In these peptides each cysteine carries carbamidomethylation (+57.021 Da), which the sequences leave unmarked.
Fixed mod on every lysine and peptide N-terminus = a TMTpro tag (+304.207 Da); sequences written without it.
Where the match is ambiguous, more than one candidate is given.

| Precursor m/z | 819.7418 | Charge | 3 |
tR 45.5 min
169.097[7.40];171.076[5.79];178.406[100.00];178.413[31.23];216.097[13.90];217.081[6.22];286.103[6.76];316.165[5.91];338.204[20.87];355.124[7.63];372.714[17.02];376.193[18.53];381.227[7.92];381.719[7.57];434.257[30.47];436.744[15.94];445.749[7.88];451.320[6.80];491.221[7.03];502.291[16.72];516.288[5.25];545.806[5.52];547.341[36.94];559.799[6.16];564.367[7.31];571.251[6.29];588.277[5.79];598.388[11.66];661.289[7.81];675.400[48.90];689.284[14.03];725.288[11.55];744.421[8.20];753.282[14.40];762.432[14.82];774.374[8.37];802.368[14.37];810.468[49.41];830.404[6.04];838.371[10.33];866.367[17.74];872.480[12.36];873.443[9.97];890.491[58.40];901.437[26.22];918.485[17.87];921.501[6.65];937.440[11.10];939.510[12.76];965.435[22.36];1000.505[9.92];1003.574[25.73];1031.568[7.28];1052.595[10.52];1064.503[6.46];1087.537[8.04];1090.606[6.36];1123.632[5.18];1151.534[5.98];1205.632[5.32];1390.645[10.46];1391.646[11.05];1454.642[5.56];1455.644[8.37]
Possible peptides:
1. ELQSQISDTSVVLS(fo)M(ox)DNSR, 90%
Calculated monoisotopic mass: 2456.2025 Da | Precursor mass error: +0.4 ppm | Intensity explained: 47% | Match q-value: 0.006 | Measured neutral mass: 2456.204 Da | Order not fixed by the main ion series: S14-M15, N17-R19
Assignments: y3 = 376.193, b1 = 434.257, y4 = 491.221, b2 = 547.341, b3 = 675.400, y6-64 = 689.284, b4-18 = 744.421, y6 = 753.282, b4 = 762.432, y7-64 = 802.368, y7 = 866.367, b5-18 = 872.480, b5 = 890.491, y8-64 = 901.437, y8 = 965.435, y9-64 = 1000.505, b6 = 1003.574, y9 = 1064.503, y10-64 = 1087.537, b7 = 1090.606, y10 = 1151.534, b8 = 1205.632, y13-64 = 1390.645, y13-64 13C = 1391.646, y13 = 1454.642, y13 13C = 1455.644

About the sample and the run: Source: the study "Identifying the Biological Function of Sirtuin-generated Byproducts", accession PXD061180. The origin of the sample is Homo sapiens. Conditions of this sample: strain: HCT116; material: cell lysate; extract: soluble fraction after 48-58 °C heat gradient; multiplexed treatments: water control, O-acetyl-ADP-ribose, ADP-ribose, nicotinamide, NAD, AMP (1 mM each). Proteins were digested with trypsin. Mass spectrometer Orbitrap Fusion Lumos, fragmentation HCD.